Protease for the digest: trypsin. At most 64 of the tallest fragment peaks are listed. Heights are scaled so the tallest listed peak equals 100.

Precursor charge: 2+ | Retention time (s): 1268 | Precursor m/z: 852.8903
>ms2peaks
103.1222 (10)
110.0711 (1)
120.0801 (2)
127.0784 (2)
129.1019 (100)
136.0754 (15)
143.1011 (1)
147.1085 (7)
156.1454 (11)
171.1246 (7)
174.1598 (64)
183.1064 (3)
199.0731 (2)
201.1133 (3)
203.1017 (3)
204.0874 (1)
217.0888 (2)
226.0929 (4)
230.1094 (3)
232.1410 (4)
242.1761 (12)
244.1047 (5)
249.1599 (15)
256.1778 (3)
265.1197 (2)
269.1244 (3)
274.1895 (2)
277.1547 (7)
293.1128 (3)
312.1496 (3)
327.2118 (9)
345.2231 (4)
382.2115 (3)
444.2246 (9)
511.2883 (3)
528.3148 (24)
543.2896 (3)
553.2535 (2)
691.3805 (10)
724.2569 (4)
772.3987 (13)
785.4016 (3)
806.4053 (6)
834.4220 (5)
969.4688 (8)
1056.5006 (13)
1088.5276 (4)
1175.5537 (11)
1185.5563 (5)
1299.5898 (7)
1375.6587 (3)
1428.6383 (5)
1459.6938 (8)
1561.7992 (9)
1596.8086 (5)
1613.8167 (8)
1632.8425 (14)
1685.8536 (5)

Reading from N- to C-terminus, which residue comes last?
K, lysine.

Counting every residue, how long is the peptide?
The peptide has 14 residues.

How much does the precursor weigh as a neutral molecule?
The value is 1703.766 Da, the product of (m/z − 1.00728) and 2.

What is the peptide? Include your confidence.
IYENESYDYPGNIK
Confidence: 99%
Runners-up: -

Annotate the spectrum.
mz,ion
129.1019,y1-H2O
136.0754,Y immonium
249.1599,a2
269.1244,internal-PGN
277.1547,b2
382.2115,internal-PGNI
511.2883,y5-NH3
528.3148,y5
691.3805,y6
806.4053,y7
969.4688,y8
1056.5006,y9
1299.5898,y11
1428.6383,y12

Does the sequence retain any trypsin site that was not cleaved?
No, none.

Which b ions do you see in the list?
b2.

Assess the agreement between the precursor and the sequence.
The calculated value is m/z 852.8912, and the resulting error is -1.1 ppm.